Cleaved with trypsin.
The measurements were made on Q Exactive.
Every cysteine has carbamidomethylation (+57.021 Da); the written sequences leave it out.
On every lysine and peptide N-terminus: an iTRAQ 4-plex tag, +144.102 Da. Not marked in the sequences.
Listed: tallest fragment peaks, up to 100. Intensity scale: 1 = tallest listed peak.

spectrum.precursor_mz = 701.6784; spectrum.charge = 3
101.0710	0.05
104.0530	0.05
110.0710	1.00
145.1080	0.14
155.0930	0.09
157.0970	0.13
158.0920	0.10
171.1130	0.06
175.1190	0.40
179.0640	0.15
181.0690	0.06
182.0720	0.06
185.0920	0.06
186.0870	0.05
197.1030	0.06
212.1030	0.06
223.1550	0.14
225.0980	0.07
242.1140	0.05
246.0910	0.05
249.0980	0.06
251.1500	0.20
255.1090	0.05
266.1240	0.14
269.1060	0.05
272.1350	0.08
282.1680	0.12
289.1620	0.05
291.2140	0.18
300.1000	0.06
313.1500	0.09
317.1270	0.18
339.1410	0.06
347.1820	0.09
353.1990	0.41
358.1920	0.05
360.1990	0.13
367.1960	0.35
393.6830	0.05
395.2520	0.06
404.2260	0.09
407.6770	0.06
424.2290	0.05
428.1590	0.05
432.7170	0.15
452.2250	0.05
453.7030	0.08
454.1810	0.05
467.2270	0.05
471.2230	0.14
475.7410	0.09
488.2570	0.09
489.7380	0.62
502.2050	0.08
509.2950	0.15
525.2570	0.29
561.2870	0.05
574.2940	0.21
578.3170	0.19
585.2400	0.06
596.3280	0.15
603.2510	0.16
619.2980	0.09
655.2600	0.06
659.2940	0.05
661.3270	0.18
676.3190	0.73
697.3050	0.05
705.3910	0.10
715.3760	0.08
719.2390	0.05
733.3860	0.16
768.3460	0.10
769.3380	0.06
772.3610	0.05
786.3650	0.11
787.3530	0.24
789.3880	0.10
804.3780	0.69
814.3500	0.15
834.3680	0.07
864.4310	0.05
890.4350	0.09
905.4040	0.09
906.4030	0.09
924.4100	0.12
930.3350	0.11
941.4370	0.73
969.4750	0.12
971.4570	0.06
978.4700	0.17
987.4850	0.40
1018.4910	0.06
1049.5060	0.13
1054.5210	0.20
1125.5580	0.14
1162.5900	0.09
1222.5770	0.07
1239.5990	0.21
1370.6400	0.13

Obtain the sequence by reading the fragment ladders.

The uncharged mass of the precursor at m/z 701.6784 (3+) is 2102.013 Da.

With water plus a proton (19.018) as the starting point, the y ladder from the C-terminus reads:
y1 175.1190: +156.1012 = R
y2 289.1620: +114.0430 = N
y3 360.1990: +71.0370 = A
y4 488.2570: +128.0580 = Q
y5 619.2980: +131.0410 = M
y6 676.3190: +57.0210 = G
y7 804.3780: +128.0590 = Q
y8 941.4370: +137.0590 = H
y9 1054.5210: +113.0840 = L/I
y10 1125.5580: +71.0370 = A
y11 1239.5990: +114.0410 = N
y12 1370.6400: +131.0410 = M
Subtracting the last y ion from MH+: 732.38 = an unresolved gap

b fragments, read from the N-terminus, starting with one proton (1.007):
b1 282.1680: +281.1607 = H with the terminal +144.10
b2 395.2520: +113.0840 = L/I
b3 509.2950: +114.0430 = N
b4 596.3280: +87.0330 = S
b5 733.3860: +137.0580 = H
b6 864.4310: +131.0450 = M
b7 978.4700: +114.0390 = N
b8 1049.5060: +71.0360 = A
b9 1162.5900: +113.0840 = L/I

The matched peptide is HLNSHMNALHQGMQANR, calculated mass 2102.013 Da. The masses do not tell L from I, so that choice is not read from the ladders.

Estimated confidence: very strong
Fragment ions:
imm H 110.0710
y6 676.3190
y8 941.4370
y7 804.3780
b7^2 489.7380
y1 175.1190
b5^2 367.1960
b8^2 525.2570
y7-17 787.3530
y11 1239.5990
y9 1054.5210
internal-LH 251.1500
b4-18 578.3170
internal-MNA 317.1270
b7 978.4700
b5 733.3860
b6^2 432.7170
b4 596.3280
b3 509.2950
y10 1125.5580
intact tag 145.1080
y8^2 471.2230
internal-HQ 266.1240
internal-LH-28 223.1550
y3 360.1990
y12 1370.6400
b8 1049.5060
y8-17 924.4100
b1 282.1680
a5 705.3910
y1-17 158.0920
y5 619.2980
y4 488.2570
b9 1162.5900
y2-17 272.1350
b5-18 715.3760
internal-SH 225.0980
y11-17 1222.5770
internal-NSH 339.1410
b2 395.2520
internal-SH-28 197.1030
internal-MN 246.0910
b5-18^2 358.1920
imm Q 101.0710
internal-LNSH 452.2250
y2 289.1620
y6-17 659.2940
internal-NA 186.0870
imm M 104.0530
internal-HM 269.1060
b6 864.4310